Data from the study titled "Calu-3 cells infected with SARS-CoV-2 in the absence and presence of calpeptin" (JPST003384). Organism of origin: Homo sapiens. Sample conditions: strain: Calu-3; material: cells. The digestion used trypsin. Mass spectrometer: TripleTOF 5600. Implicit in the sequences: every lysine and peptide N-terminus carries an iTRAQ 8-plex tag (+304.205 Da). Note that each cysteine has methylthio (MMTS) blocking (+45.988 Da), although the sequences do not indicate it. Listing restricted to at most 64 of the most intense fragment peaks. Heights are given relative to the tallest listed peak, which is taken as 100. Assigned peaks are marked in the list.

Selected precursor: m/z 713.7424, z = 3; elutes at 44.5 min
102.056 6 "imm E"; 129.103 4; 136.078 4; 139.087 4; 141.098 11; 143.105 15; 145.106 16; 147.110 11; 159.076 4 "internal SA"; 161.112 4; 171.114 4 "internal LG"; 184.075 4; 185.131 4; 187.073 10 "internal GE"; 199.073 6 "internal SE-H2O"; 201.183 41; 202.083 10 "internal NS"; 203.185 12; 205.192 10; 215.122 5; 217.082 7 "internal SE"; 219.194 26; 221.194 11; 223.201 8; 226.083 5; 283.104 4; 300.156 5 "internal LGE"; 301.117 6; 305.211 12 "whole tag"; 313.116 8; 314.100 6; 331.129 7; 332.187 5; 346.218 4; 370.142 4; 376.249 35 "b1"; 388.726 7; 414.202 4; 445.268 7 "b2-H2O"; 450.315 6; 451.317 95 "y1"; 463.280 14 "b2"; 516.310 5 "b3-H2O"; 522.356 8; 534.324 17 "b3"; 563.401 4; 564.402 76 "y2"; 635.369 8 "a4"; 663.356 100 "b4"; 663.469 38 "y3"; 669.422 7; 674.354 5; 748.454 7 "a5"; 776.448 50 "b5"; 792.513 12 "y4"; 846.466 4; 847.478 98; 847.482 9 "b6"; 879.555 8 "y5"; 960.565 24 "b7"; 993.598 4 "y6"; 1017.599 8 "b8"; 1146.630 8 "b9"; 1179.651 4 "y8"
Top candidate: ASAELALGENSEVLK, very strong
PTMs: only the fixed ones; Theoretical neutral mass: 2138.2044 Da; Share of listed intensity explained: 61%; Backbone bonds with an ion: 14 of 14; From protein: Aspartate aminotransferase, mitochondrial (GOT2, P00505); Taxon: Homo sapiens; Precursor neutral mass: 2138.205 Da; Order taken from the database: none